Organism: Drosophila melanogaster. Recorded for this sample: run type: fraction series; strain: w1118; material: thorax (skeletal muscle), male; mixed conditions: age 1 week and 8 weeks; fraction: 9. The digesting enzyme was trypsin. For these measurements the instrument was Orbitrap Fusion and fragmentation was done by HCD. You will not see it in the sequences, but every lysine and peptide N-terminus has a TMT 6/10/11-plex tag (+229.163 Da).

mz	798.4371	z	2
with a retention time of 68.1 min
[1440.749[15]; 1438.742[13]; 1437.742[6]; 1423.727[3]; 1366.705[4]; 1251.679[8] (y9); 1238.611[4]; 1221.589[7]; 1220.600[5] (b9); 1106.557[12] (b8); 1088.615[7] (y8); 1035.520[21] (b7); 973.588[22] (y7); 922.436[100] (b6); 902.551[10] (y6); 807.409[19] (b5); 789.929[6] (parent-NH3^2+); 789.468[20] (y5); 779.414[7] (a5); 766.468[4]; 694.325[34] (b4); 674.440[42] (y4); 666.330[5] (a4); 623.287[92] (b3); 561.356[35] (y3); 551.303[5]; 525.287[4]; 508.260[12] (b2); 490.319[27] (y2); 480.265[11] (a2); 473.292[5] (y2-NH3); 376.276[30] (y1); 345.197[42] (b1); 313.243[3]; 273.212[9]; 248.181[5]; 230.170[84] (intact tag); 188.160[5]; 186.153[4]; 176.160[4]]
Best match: DYDALDIANK, probability 0.99
Modifications: only the fixed ones
Formula: C65[13C]8H116N14[15N]2O23
Share of listed intensity explained: 87%
Bonds covered: 9 of 9
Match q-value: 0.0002
Protein: IP17216p (RpL23a, A1A6X4)
Organism: Drosophila melanogaster